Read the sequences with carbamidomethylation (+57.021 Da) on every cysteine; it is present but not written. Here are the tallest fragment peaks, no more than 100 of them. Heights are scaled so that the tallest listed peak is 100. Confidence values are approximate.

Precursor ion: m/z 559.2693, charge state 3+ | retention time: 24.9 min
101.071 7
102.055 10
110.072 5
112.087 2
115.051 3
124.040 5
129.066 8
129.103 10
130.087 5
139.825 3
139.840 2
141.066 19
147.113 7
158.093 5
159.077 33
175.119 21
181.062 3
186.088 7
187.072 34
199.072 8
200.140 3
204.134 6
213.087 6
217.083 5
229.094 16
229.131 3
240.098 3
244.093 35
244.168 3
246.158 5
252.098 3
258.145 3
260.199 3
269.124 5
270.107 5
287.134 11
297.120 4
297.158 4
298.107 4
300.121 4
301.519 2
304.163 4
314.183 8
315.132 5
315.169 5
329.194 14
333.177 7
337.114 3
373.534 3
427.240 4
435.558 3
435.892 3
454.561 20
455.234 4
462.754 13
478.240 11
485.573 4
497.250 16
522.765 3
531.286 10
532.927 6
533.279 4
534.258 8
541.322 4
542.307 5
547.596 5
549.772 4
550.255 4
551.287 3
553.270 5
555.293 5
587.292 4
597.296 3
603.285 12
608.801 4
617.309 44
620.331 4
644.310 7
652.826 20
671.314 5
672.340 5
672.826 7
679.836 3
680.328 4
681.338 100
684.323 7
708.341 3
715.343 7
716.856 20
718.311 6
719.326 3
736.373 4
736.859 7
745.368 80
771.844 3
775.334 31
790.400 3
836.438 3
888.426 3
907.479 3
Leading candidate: GEGAGAN(+0.98)GHAAARPEGPR 0.98
Molecular formula: C67H106N26O25
Theoretical neutral mass: 1674.7822 Da
Precursor error: +2.3 ppm
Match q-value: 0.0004
Source protein: Transducin beta like 2 (TBL2, A0A8V1AMI7)
Position in protein: 38-55
Protein's organism: Gallus gallus
Ion assignments: y_14(2+) at 681.338, y_16(2+) at 745.368, y_12(2+) at 617.309, b_3 at 244.093, b_2 at 187.072, a_2 at 159.077, y_1 at 175.119, y_13(2+) at 652.826, y_15(2+) at 716.856, y_16(3+) at 497.250, y_3 at 329.194, y_9(2+) at 462.754, a_4 at 287.134, y_15(3+) at 478.240, y_10(2+) at 531.286, immonium E at 102.055, internal GA at 129.066, y_16-NH3(2+) at 736.859, internal GAG at 186.088, internal GA-CO at 101.071, y_14-NH3(2+) at 672.826, y_13-NH3(2+) at 644.310, parent-H2O(3+) at 553.270, b_4 at 315.132, y_5 at 555.293, immonium H at 110.072, y_1-NH3 at 158.093, y_12-NH3(2+) at 608.801, b_4-H2O at 297.120, y_8(2+) at 427.240, y_10-NH3(2+) at 522.765, y_8-NH3 at 836.438, y_9-NH3 at 907.479, y_11-NH3(2+) at 551.287, y_15-NH3(2+) at 708.341, immonium R-NH3 at 112.087

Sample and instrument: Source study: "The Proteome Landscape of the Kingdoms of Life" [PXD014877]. Sample details: organism: Gallus gallus; fraction: high-pH fraction 7. The proteins were cleaved with trypsin. Mass spectrometer Q Exactive, fragmentation HCD.